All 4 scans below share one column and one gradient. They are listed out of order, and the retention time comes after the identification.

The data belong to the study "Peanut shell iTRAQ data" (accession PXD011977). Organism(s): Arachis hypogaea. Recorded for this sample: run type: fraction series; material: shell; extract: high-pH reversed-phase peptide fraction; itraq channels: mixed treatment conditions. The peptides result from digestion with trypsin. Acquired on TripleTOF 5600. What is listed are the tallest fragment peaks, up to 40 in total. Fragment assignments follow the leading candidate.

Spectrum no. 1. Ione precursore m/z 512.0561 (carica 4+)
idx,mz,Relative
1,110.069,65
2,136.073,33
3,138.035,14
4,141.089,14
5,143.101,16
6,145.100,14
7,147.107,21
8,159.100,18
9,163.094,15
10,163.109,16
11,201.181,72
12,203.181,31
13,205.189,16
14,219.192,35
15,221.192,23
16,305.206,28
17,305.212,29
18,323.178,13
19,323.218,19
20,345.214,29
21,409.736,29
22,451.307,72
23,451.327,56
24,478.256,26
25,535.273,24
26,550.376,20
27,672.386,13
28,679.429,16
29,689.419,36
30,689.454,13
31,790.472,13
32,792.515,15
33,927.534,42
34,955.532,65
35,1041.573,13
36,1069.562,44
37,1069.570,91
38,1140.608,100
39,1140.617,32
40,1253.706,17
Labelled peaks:
110.069 → imm(H)
305.212 → intact tag
345.214 → b3^2+
409.736 → b4^2+
451.327 → y1
550.376 → y2
672.386 → b3-17
679.429 → y3
689.419 → b3
792.515 → y4
927.534 → a5
955.532 → b5
1041.573 → a6
1069.570 → b6
1140.608 → b7
1253.706 → b8
What it could be:
  (itraq8)-RLDEHNAILEVK(itraq8) (99%)
RT: 13.2 min

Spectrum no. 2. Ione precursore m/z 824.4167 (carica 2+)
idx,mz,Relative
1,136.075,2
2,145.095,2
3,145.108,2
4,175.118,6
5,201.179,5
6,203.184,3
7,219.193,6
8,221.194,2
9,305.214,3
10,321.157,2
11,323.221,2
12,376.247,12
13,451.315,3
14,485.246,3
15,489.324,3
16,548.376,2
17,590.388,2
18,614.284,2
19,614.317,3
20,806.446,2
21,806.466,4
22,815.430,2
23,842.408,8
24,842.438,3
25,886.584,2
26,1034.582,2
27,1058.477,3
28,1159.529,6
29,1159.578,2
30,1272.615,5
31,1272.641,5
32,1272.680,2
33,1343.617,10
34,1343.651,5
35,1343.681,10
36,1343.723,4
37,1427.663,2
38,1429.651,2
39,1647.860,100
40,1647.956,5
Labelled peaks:
136.075 → imm(Y)
175.118 → y1
305.214 → intact tag
321.157 → y2-17
376.247 → b1
485.246 → y3
489.324 → b2
590.388 → b3
614.284 → y4
806.446 → b5
815.430 → p-18^2+
842.408 → y6
1034.582 → b7
1058.477 → y8
1159.529 → y9
1272.615 → y10
What it could be:
  (itraq8)-ALTTDVEEFYR (99%)
RT: 31.8 min

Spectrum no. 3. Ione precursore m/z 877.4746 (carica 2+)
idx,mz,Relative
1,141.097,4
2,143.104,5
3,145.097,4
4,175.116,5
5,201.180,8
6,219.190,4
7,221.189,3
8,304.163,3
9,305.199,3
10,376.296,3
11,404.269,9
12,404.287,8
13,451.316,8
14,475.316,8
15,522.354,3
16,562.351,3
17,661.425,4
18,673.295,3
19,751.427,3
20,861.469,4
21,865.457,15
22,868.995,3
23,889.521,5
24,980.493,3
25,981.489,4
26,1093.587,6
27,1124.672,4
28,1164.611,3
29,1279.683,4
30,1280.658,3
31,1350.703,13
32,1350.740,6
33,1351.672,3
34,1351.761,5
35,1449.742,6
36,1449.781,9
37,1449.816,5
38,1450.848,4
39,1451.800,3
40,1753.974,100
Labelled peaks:
175.116 → y1
404.287 → b1
475.316 → b2
562.351 → b3
661.425 → b4
865.457 → y8
889.521 → b6
980.493 → y9
1279.683 → y12
1350.703 → y13
1753.974 → p
What it could be:
  (itraq8)-VASVIDSANALSFR (99%)
RT: 40.1 min

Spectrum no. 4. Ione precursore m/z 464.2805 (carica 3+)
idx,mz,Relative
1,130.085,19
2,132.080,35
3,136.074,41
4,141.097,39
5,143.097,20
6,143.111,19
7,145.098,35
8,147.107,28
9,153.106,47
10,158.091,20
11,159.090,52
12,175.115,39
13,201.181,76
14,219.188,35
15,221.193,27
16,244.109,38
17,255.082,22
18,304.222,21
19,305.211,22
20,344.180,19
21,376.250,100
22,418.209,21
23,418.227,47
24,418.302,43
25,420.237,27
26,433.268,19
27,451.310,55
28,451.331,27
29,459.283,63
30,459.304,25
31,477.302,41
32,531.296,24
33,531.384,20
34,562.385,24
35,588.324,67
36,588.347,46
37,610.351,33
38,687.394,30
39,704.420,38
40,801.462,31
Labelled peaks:
158.091 → y1-17
159.090 → imm(W)
305.211 → intact tag
376.250 → b1
418.227 → y3
459.283 → b2-18
477.302 → b2
531.296 → y4
562.385 → a3
588.324 → y5
687.394 → y6
704.420 → b4
What it could be:
  (itraq8)-ATLNVGIGWR (99%)
RT: 25.5 min